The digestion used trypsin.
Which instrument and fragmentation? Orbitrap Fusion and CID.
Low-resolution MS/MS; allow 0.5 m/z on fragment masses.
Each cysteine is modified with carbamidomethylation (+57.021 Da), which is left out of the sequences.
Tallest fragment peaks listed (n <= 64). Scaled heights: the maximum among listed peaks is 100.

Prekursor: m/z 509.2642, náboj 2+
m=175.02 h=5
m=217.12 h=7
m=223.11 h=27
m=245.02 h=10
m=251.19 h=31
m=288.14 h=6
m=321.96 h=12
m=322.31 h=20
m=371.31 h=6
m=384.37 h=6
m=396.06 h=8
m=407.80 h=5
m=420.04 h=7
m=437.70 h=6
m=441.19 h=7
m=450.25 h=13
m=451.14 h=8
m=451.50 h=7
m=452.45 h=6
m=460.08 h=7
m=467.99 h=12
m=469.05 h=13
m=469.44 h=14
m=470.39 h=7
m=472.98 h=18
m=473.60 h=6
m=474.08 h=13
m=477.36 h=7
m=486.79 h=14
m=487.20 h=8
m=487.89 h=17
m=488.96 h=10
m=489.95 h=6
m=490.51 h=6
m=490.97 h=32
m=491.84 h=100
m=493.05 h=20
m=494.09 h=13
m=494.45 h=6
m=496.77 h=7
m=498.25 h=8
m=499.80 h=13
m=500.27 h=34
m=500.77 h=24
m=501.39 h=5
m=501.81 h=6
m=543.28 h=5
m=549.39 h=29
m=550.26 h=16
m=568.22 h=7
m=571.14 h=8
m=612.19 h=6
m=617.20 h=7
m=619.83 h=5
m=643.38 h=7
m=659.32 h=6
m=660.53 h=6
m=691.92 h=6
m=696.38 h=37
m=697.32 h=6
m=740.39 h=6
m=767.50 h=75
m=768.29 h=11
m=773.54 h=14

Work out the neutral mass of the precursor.
In daltons, 1016.514, from (m/z − 1.00728) × 2.

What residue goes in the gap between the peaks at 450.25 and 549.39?
Measured gap 99.14 versus residue mass 99.07: a match to valine (V).

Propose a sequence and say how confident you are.
SYAFVQFR (prob. 99%)

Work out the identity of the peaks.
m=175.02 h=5 ?
m=217.12 h=7 ?
m=223.11 h=27 a2
m=245.02 h=10 ?
m=251.19 h=31 b2
m=288.14 h=6 ?
m=321.96 h=12 b3 or y2
m=322.31 h=20 ?
m=371.31 h=6 ?
m=384.37 h=6 ?
m=396.06 h=8 ?
m=407.80 h=5 ?
m=420.04 h=7 ?
m=437.70 h=6 ?
m=441.19 h=7 ?
m=450.25 h=13 y3
m=451.14 h=8 ?
m=451.50 h=7 ?
m=452.45 h=6 ?
m=460.08 h=7 ?
m=467.99 h=12 ?
m=469.05 h=13 ?
m=469.44 h=14 b4
m=470.39 h=7 ?
m=472.98 h=18 ?
m=473.60 h=6 ?
m=474.08 h=13 ?
m=477.36 h=7 ?
m=486.79 h=14 ?
m=487.20 h=8 ?
m=487.89 h=17 ?
m=488.96 h=10 ?
m=489.95 h=6 ?
m=490.51 h=6 ?
m=490.97 h=32 ?
m=491.84 h=100 ?
m=493.05 h=20 ?
m=494.09 h=13 ?
m=494.45 h=6 ?
m=496.77 h=7 ?
m=498.25 h=8 ?
m=499.80 h=13 ?
m=500.27 h=34 precursor-H2O 2+
m=500.77 h=24 ?
m=501.39 h=5 ?
m=501.81 h=6 ?
m=543.28 h=5 ?
m=549.39 h=29 y4
m=550.26 h=16 ?
m=568.22 h=7 b5
m=571.14 h=8 ?
m=612.19 h=6 ?
m=617.20 h=7 ?
m=619.83 h=5 ?
m=643.38 h=7 ?
m=659.32 h=6 ?
m=660.53 h=6 ?
m=691.92 h=6 ?
m=696.38 h=37 y5 or b6
m=697.32 h=6 ?
m=740.39 h=6 ?
m=767.50 h=75 y6
m=768.29 h=11 ?
m=773.54 h=14 ?

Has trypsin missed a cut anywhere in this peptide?
Missed cleavages: none.

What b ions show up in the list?
b2, b4 and b5.

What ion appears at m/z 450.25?
m/z 450.25: y3, the last 3 residues (QFR), charge 1+.

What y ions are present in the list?
y3, y4 and y6.